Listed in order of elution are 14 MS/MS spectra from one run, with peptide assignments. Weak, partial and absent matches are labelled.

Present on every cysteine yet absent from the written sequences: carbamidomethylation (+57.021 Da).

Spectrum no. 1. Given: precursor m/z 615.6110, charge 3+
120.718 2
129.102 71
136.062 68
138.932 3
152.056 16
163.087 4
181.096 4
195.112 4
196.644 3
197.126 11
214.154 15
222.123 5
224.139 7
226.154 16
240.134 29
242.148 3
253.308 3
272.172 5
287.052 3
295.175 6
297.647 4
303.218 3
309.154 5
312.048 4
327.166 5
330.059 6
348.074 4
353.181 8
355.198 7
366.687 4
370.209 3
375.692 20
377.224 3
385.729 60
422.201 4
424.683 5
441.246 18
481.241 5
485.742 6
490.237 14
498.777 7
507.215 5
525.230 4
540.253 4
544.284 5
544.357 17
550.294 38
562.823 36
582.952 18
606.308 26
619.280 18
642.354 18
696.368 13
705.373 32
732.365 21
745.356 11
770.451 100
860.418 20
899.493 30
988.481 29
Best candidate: KM[Oxidation]SGTDLTECDEASRK selected as M+1
Assignment confidence: less likely, 25%
Other contenders: PSHREGGSGCNWSSTPK selected as M+1 (less likely, 20%); something unlisted (about even, 55%)
Different peptides fit this precursor.
Peak annotations, assuming the first:
m/z 129.102: y1-H2O
m/z 353.181: y6(2+)
m/z 424.683: y7-NH3(2+)
m/z 303.218: y2

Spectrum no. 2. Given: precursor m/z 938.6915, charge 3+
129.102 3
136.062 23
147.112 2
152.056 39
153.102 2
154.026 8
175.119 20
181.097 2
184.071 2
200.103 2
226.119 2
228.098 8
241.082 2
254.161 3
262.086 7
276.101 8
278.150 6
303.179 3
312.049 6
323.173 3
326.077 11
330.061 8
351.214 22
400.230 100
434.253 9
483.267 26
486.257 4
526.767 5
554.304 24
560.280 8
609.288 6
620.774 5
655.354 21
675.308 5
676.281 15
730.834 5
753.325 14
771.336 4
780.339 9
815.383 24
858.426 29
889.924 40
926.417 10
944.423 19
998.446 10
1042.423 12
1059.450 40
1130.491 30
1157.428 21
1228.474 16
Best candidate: SGT[Phospho]PPRPGS[Phospho]VTNM[Oxidation]QADECTAT[Phospho]PQR
Assignment confidence: more likely than not, 75%
Other contenders: S[Phospho]GTPPRPGS[Phospho]VTNM[Oxidation]QADECTAT[Phospho]PQR (less likely, 15%); SGT[Phospho]PPRPGSVT[Phospho]NM[Oxidation]QADECTAT[Phospho]PQR (less likely, 5%)
Localization is not certain.
Species: Mus musculus
Peak annotations, assuming the first:
m/z 400.230: y3
m/z 1059.450: y9-H3PO4
m/z 1130.491: y10-H3PO4
m/z 483.267: y4-H3PO4
m/z 815.383: y7-H3PO4
m/z 554.304: y5-H3PO4
m/z 351.214: internal PPR
m/z 1157.428: y9
m/z 655.354: y6-H3PO4
m/z 175.119: y1
m/z 944.423: y8-H3PO4
m/z 1228.474: y10
m/z 676.281: b6
m/z 753.325: y6
m/z 1042.423: y8
m/z 326.077: b3
m/z 998.446: b10-H3PO4
m/z 780.339: b15-H3PO4(2+)
m/z 276.101: internal M[Oxidation]Q
m/z 228.098: b3-H3PO4
m/z 262.086: internal NM[Oxidation]
m/z 254.161: internal PR
m/z 303.179: y2
m/z 200.103: internal QA
m/z 226.119: internal PQ

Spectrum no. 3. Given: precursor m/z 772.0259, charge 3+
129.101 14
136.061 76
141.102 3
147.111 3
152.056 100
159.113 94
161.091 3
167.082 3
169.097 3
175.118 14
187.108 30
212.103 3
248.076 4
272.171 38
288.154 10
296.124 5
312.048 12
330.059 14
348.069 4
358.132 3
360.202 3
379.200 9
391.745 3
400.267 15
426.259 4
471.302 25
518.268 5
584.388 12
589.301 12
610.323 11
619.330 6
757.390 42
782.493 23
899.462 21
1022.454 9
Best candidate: SVTSDM[Oxidation]QTIEQES[Phospho]PTLAKPR
Assignment confidence: almost certain, 98%
PTMs: oxidation on M6 and phosphorylation on S13
Precursor mass error: -0.0 ppm
Share of listed intensity explained: 44%
Species: Mus musculus
Stretches of unproven order: S1-V2, S4-S13, P14-T15
Peak annotations:
m/z 159.113: a2
m/z 272.171: y2
m/z 187.108: b2
m/z 471.302: y4
m/z 782.493: y7
m/z 400.267: y3
m/z 175.118: y1
m/z 584.388: y5
m/z 288.154: b3
m/z 619.330: y11-H3PO4(2+)
m/z 426.259: y8-H3PO4(2+)
m/z 391.745: y7(2+)
m/z 169.097: b2-H2O

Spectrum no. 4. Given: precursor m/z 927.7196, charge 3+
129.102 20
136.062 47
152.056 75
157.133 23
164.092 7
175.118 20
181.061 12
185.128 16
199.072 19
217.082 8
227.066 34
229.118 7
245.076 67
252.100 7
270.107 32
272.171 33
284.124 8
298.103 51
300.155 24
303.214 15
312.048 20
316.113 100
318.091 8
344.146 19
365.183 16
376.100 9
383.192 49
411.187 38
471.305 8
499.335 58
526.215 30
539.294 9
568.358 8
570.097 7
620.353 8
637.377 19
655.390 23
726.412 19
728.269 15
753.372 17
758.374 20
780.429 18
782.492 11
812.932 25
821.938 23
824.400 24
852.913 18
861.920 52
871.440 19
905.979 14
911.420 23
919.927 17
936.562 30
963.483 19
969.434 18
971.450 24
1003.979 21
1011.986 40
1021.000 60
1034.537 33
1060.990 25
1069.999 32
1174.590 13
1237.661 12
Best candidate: EDALDDSVSSSS[Phospho]VHAS[Phospho]PLASS[Phospho]PVRK
Assignment confidence: about even, 40%
Other contenders: EDALDDSVS[Phospho]SSSVHAS[Phospho]PLASS[Phospho]PVRK (less likely, 20%); EDALDDSVSS[Phospho]SSVHAS[Phospho]PLASS[Phospho]PVRK (less likely, 15%); EDALDDSVSSS[Phospho]SVHAS[Phospho]PLASS[Phospho]PVRK (less likely, 15%); something unlisted (less likely, 10%)
Localization is not certain.
Species: Mus musculus
Peak annotations, assuming the first:
m/z 316.113: b3
m/z 245.076: b2
m/z 499.335: y4
m/z 298.103: b3-H2O
m/z 411.187: b4-H2O
m/z 227.066: b2-H2O
m/z 1034.537: y9
m/z 936.562: y9-H3PO4
m/z 526.215: b5-H2O
m/z 300.155: internal DAL
m/z 824.400: y7
m/z 655.390: y6-H3PO4
m/z 129.102: y1-H2O
m/z 344.146: internal LDD
m/z 753.372: y6
m/z 728.269: b7-H2O
m/z 303.214: y2
m/z 1174.590: y11-H3PO4
m/z 376.100: internal HAS[Phospho]
m/z 217.082: a2
m/z 318.091: internal DDS
m/z 568.358: y5-H3PO4

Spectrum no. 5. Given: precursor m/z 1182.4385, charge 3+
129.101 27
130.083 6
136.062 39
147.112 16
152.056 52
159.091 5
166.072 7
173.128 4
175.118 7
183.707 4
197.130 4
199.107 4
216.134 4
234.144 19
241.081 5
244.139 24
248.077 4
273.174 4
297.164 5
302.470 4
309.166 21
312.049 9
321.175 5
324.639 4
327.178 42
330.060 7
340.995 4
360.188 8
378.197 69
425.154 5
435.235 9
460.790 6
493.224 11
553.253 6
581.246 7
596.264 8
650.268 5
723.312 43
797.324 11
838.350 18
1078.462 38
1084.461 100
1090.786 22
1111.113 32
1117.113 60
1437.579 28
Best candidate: RS[Phospho]TGVS[Phospho]FWTQDSDENEQERQS[Phospho]DTEDGSSK
Assignment confidence: less likely, 25%
Other contenders: RST[Phospho]GVS[Phospho]FWTQDSDENEQERQS[Phospho]DTEDGSSK (less likely, 25%); RS[Phospho]TGVS[Phospho]FWTQDS[Phospho]DENEQERQSDTEDGSSK (less likely, 10%); RST[Phospho]GVS[Phospho]FWTQDS[Phospho]DENEQERQSDTEDGSSK (less likely, 10%); something unlisted (less likely, 30%)
Localization is not certain.
Peak annotations, assuming the first:
m/z 1084.461: b9-H3PO4
m/z 378.197: y4
m/z 723.312: y7
m/z 327.178: b3-H3PO4
m/z 129.101: y1-H2O
m/z 234.144: y2
m/z 838.350: y8
m/z 147.112: y1
m/z 493.224: y5
m/z 797.324: b7-H3PO4
m/z 360.188: y4-H2O
m/z 596.264: y11-H3PO4(2+)
m/z 581.246: b5
m/z 650.268: b6-H3PO4
m/z 159.091: imm(W)
m/z 425.154: b3
m/z 321.175: y3
m/z 216.134: y2-H2O

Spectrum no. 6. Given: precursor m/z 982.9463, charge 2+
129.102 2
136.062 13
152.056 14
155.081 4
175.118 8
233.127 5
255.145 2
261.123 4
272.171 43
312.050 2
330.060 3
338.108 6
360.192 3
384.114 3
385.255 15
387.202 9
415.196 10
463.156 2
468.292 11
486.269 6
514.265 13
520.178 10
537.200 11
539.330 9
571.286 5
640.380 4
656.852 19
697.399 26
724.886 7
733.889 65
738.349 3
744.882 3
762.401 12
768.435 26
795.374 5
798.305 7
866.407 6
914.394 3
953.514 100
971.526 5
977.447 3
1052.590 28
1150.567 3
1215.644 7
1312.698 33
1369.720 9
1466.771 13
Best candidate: N[Deamidated]GNGGPGPYVGQAGT[Phospho]ATLPR
Assignment confidence: about even, 55%
Other contenders: NGN[Deamidated]GGPGPYVGQAGT[Phospho]ATLPR (less likely, 35%)
Peak annotations, assuming the first:
m/z 953.514: y10-H3PO4
m/z 733.889: y15-H3PO4(2+)
m/z 272.171: y2
m/z 1312.698: y13-H3PO4
m/z 1052.590: y11-H3PO4
m/z 768.435: y8-H3PO4
m/z 697.399: y7-H3PO4
m/z 656.852: y13-H3PO4(2+)
m/z 385.255: y3
m/z 1466.771: y15-H3PO4
m/z 514.265: internal PGPYV
m/z 762.401: y16-H3PO4(2+)
m/z 537.200: b7-H2O
m/z 468.292: y4-H2O
m/z 415.196: internal PGPY
m/z 539.330: y5-H2O
m/z 1369.720: y14-H3PO4
m/z 175.118: y1
m/z 1215.644: y12-H3PO4
m/z 798.305: b9-NH3
m/z 866.407: y8
m/z 571.286: internal PGPYVG
m/z 233.127: internal PY-CO
m/z 795.374: y7
m/z 640.380: y6-H3PO4
m/z 155.081: internal GP
m/z 261.123: internal PY
m/z 384.114: b5-NH3
m/z 1150.567: y11
m/z 914.394: b10
m/z 738.349: y6
m/z 977.447: y9-NH3
m/z 360.192: internal PYV
m/z 255.145: y2-NH3

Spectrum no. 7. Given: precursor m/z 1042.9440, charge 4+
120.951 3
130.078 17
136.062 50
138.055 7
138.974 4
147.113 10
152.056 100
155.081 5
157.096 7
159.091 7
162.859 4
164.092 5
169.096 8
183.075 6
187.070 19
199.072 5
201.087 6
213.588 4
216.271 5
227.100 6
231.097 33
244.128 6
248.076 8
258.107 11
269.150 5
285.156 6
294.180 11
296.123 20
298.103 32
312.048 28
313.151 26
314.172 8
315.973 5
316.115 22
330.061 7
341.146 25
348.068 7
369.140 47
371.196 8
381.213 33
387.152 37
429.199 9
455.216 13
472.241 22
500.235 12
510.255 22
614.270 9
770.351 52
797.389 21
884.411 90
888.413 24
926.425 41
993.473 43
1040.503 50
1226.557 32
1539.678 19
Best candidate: EADALPASTQEQDQAHGSSS[Phospho]PEPAGSPSEGEGVSTWESFK selected as M+1
Assignment confidence: about even, 45%
Other contenders: EADALPAS[Phospho]TQEQDQAHGSSSPEPAGSPSEGEGVSTWESFK selected as M+1 (less likely, 10%); EADALPASTQEQDQAHGSS[Phospho]SPEPAGSPSEGEGVSTWESFK selected as M+1 (less likely, 10%); EADALPASTQEQDQAHGS[Phospho]SSPEPAGSPSEGEGVSTWESFK selected as M+1 (less likely, 10%); something unlisted (less likely, 25%)
Localization is not certain.
Peak annotations, assuming the first:
m/z 884.411: y7
m/z 770.351: y14(2+)
m/z 1040.503: y9
m/z 369.140: b4-H2O
m/z 926.425: y18(2+)
m/z 387.152: b4
m/z 381.213: y3
m/z 298.103: b3-H2O
m/z 1226.557: y11
m/z 313.151: internal PAGS
m/z 316.115: b3
m/z 472.241: a5
m/z 510.255: y4
m/z 797.389: y6
m/z 187.070: internal AD
m/z 1539.678: y14
m/z 500.235: b5
m/z 294.180: y2
m/z 258.107: internal QE
m/z 147.113: y1
m/z 169.096: internal PA
m/z 157.096: internal GV
m/z 159.091: imm(W)
m/z 201.087: b2
m/z 227.100: internal PE
m/z 244.128: internal GVS
m/z 183.075: b2-H2O

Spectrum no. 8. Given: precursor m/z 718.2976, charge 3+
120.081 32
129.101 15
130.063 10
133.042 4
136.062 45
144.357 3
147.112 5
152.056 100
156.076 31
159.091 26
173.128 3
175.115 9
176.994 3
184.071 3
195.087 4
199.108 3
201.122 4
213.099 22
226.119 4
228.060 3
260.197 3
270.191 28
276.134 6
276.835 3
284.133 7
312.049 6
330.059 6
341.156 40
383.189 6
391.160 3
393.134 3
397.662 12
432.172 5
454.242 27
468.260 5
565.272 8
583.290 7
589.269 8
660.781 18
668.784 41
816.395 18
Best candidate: RLS[Phospho]ENNCSLDDWEIGAGH
Assignment confidence: more likely than not, 80%
Other contenders: RLSENNCS[Phospho]LDDWEIGAGH (less likely, 20%)
Localization is not certain.
Species: Mus musculus
Peak annotations, assuming the first:
m/z 341.156: y4
m/z 156.076: y1
m/z 270.191: b2
m/z 454.242: y5
m/z 159.091: imm(W)
m/z 213.099: y2
m/z 397.662: b6(2+)
m/z 565.272: y6-H2O
m/z 583.290: y6
m/z 284.133: y3
m/z 468.260: b4-H3PO4
m/z 133.042: imm(C(cam))
m/z 195.087: y2-H2O

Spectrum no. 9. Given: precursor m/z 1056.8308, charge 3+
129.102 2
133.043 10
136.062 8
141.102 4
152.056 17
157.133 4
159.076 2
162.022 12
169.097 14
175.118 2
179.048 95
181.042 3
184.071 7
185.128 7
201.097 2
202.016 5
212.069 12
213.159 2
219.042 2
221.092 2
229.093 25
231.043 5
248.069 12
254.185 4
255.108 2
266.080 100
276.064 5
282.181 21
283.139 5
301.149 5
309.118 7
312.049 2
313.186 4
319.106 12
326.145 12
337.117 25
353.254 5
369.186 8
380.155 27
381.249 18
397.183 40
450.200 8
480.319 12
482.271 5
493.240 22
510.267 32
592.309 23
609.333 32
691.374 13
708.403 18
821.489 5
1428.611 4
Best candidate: NNPAIVVIGNNGQINYDHQNDGATQALASC
Assignment confidence: highly likely, 90%
PTMs: only the fixed ones
Precursor mass error: +0.5 ppm
Share of listed intensity explained: 87%
Species: Mus musculus
Stretches of unproven order: G9-A26
Peak annotations:
m/z 266.080: y2
m/z 179.048: y1
m/z 397.183: b4
m/z 609.333: b6
m/z 510.267: b5
m/z 380.155: b4-NH3
m/z 337.117: y3
m/z 229.093: b2
m/z 592.309: b6-NH3
m/z 493.240: b5-NH3
m/z 282.181: internal PAI
m/z 708.403: b7
m/z 381.249: internal PAIV
m/z 169.097: internal PA
m/z 691.374: b7-NH3
m/z 319.106: y3-H2O
m/z 480.319: internal PAIVV
m/z 326.145: b3
m/z 248.069: y2-H2O
m/z 133.043: imm(C(cam))
m/z 450.200: y4
m/z 369.186: a4
m/z 309.118: b3-NH3
m/z 185.128: internal AI
m/z 301.149: internal ATQ
m/z 283.139: internal NPA
m/z 482.271: a5
m/z 821.489: b8
m/z 141.102: internal PA-CO
m/z 313.186: internal QAL
m/z 157.133: internal AI-CO
m/z 159.076: internal AS
m/z 213.159: internal IV
m/z 201.097: a2

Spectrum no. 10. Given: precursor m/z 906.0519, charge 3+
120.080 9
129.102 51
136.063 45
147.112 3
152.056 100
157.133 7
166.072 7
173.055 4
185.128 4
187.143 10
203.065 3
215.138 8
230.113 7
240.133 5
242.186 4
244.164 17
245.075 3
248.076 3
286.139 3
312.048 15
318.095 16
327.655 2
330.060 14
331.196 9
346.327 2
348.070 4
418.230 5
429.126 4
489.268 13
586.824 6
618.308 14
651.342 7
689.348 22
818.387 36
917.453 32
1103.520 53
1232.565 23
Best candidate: GDLKS[Phospho]S[Phospho]KAS[Phospho]LGSLEGEVEAEASSPK
Assignment confidence: less likely, 25%
Other contenders: GDLKS[Phospho]SKAS[Phospho]LGS[Phospho]LEGEVEAEASSPK (less likely, 25%); GDLKS[Phospho]S[Phospho]KASLGS[Phospho]LEGEVEAEASSPK (less likely, 20%); GDLKSS[Phospho]KAS[Phospho]LGS[Phospho]LEGEVEAEASSPK (less likely, 15%); something unlisted (less likely, 15%)
Localization is not certain.
Species: Mus musculus
Peak annotations, assuming the first:
m/z 1103.520: y11
m/z 129.102: y1-H2O
m/z 818.387: y8
m/z 917.453: y9
m/z 1232.565: y12
m/z 689.348: y7
m/z 244.164: y2
m/z 618.308: y6
m/z 489.268: y5
m/z 331.196: y3
m/z 418.230: y4
m/z 242.186: internal LK
m/z 173.055: b2
m/z 286.139: b3
m/z 147.112: y1

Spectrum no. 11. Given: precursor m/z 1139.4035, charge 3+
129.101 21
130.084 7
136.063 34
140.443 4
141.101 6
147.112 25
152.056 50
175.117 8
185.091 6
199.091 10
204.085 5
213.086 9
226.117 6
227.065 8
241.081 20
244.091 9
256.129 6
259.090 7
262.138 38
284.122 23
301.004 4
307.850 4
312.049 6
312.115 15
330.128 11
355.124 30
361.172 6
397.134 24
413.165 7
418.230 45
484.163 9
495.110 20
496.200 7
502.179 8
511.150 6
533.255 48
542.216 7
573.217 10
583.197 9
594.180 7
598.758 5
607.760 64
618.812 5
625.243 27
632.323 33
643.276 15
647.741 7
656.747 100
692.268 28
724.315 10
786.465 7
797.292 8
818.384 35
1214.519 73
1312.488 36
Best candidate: EDQEAPDS[Phospho]DVEVDS[Phospho]VEEAPDS[Phospho]DGEVDGVDK
Assignment confidence: more likely than not, 75%
Other contenders: something unlisted (less likely, 25%)
Peak annotations:
m/z 656.747: y12(2+)
m/z 1214.519: y12-H3PO4
m/z 607.760: y12-H3PO4(2+)
m/z 533.255: y5
m/z 418.230: y4
m/z 262.138: y2
m/z 1312.488: y12
m/z 818.384: y8
m/z 632.323: y6
m/z 355.124: b3-H2O
m/z 692.268: y13(2+)
m/z 147.112: y1
m/z 284.122: internal APD
m/z 129.101: y1-H2O
m/z 241.081: internal EE-H2O
m/z 495.110: internal PDS[Phospho]D
m/z 643.276: y13-H3PO4(2+)
m/z 330.128: internal EEA
m/z 573.217: b5
m/z 244.091: internal DQ
m/z 484.163: b4-H2O
m/z 213.086: internal PD
m/z 227.065: b2-H2O
m/z 502.179: b4
m/z 594.180: internal PDS[Phospho]DV
m/z 413.165: internal EAPD
m/z 130.084: y1-NH3
m/z 647.741: y12-H2O(2+)
m/z 259.090: internal EE
m/z 185.091: internal PD-CO

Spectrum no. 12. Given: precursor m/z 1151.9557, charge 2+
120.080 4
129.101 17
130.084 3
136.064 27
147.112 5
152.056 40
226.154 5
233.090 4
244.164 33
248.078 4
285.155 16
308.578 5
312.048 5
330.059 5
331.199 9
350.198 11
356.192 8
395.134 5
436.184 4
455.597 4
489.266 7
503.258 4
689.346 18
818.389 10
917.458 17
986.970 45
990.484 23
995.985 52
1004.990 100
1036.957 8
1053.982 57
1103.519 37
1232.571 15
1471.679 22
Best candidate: S[Phospho]SKAS[Phospho]LGS[Phospho]LEGEVEAEASSPK
Assignment confidence: about even, 50%
Other contenders: SS[Phospho]KAS[Phospho]LGS[Phospho]LEGEVEAEASSPK (about even, 45%)
Localization is not certain.
Species: Mus musculus
Peak annotations, assuming the first:
m/z 1103.519: y11
m/z 244.164: y2
m/z 1471.679: y15-H3PO4
m/z 689.346: y7
m/z 129.101: y1-H2O
m/z 917.458: y9
m/z 285.155: b3-H3PO4
m/z 1232.571: y12
m/z 818.389: y8
m/z 331.199: y3
m/z 356.192: b4-H3PO4
m/z 489.266: y5
m/z 226.154: y2-H2O
m/z 147.112: y1
m/z 130.084: y1-NH3

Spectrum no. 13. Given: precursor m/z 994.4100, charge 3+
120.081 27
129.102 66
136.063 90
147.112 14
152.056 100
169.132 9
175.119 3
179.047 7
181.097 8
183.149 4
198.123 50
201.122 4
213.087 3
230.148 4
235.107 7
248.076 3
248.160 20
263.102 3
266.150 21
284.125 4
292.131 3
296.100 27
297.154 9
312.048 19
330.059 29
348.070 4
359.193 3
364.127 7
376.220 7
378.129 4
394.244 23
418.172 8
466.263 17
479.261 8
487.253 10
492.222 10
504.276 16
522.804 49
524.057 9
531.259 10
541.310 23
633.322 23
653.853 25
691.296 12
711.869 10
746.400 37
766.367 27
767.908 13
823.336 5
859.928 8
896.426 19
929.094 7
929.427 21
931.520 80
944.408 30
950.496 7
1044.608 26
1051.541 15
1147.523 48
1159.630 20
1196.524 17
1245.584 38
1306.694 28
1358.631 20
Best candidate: KS[Phospho]PVFS[Phospho]DEDS[Phospho]DLDFDIGKLEQQTK
Assignment confidence: almost certain, 98%
PTMs: phosphorylation on S2, phosphorylation on S6 and phosphorylation on S10
Precursor mass error: +0.4 ppm
Share of listed intensity explained: 52%
Species: Mus musculus
Stretches of unproven order: K1-S2, P3-V4, F5-D11, L12-D13, G17-K18
Peak annotations:
m/z 931.520: y8
m/z 129.102: y1-H2O
m/z 198.123: b2-H3PO4
m/z 522.804: y9(2+)
m/z 746.400: y6
m/z 1306.694: y11
m/z 120.081: imm(F)
m/z 296.100: b2
m/z 1044.608: y9
m/z 653.853: y11(2+)
m/z 633.322: y5
m/z 394.244: b4-H3PO4
m/z 541.310: b5-H3PO4
m/z 1159.630: y10
m/z 248.160: y2
m/z 466.263: y8(2+)
m/z 1196.524: y20-H3PO4(2+)
m/z 504.276: y4
m/z 147.112: y1
m/z 767.908: y13(2+)
m/z 487.253: y4-NH3
m/z 492.222: b4
m/z 859.928: y15-H3PO4(2+)
m/z 364.127: internal S[Phospho]PV
m/z 235.107: internal DF-CO
m/z 376.220: y3
m/z 823.336: b7-H3PO4
m/z 230.148: y2-H2O
m/z 378.129: internal DFD
m/z 263.102: internal DF
m/z 359.193: y3-NH3

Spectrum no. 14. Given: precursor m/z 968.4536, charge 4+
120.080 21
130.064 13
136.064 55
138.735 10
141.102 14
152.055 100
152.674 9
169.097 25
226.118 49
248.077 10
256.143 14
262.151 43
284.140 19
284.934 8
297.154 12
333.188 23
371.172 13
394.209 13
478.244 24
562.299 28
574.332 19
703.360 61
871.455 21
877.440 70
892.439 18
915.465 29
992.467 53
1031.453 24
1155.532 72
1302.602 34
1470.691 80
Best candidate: GVSS[Phospho]PVAGPAQPPPWPQPAPWSQPAFYDSSEQIASR selected as M+1
Assignment confidence: about even, 50%
Other contenders: GVS[Phospho]SPVAGPAQPPPWPQPAPWSQPAFYDSSEQIASR selected as M+1 (about even, 40%)
Localization is not certain.
Species: Mus musculus
Peak annotations, assuming the first:
m/z 1470.691: y13
m/z 1155.532: y10
m/z 877.440: y8
m/z 703.360: internal PPPWPQ
m/z 992.467: y9
m/z 226.118: b3-H2O
m/z 262.151: y2
m/z 1302.602: y11
m/z 169.097: internal PA
m/z 1031.453: b11
m/z 478.244: internal PPPW
m/z 333.188: y3
m/z 120.080: imm(F)
m/z 284.140: internal PW
m/z 574.332: y5
m/z 141.102: internal PA-CO
m/z 256.143: internal PW-CO
m/z 371.172: internal PWS
m/z 394.209: internal PAQP

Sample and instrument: Taxonomy: Mus musculus. Cells lysed in 8 M urea, reduced, alkylated, trypsin-bead digested, C18 desalted; phosphopeptides enriched with TiO2; label-free LC-MS/MS on Q Exactive, Mascot search, Pescal quantification. Sample details: strain: MMTV-PyMT tumour-derived cancer cells; material: cultured tumour epithelial cells; time: 2 days; extract: phosphopeptides (TiO2 enrichment). The enzyme used for digestion was trypsin. Note that the instrument was Q Exactive.